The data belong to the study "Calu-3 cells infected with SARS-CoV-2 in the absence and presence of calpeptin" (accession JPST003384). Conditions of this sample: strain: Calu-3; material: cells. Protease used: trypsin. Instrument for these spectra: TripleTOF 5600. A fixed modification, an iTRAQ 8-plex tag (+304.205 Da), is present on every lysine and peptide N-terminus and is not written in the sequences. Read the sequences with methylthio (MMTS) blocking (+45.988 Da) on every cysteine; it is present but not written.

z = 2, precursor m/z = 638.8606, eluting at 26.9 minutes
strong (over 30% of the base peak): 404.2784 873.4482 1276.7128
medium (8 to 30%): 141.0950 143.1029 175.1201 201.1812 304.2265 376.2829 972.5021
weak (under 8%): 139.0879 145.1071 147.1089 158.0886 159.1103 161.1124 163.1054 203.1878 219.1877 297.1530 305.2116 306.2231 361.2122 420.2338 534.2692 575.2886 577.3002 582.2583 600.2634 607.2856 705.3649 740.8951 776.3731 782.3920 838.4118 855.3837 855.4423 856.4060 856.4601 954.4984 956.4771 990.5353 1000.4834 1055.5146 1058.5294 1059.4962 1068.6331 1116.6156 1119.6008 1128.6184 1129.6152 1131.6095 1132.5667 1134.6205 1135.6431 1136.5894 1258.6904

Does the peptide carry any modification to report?
No, nothing to report.

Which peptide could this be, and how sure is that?
VPAQSESVR (0.95)

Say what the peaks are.
y8 at 873.4482, b1 at 404.2784, y1 at 175.1201, a1 at 376.2829, y3 at 361.2122, y8-NH3 at 856.4060, y8-H2O at 855.4423, y5 at 577.3002, y6 at 705.3649, int PAQSES at 600.2634

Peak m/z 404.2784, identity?
The peak at m/z 404.2784 comes from b1, that is, the first residue (V), charge 1+.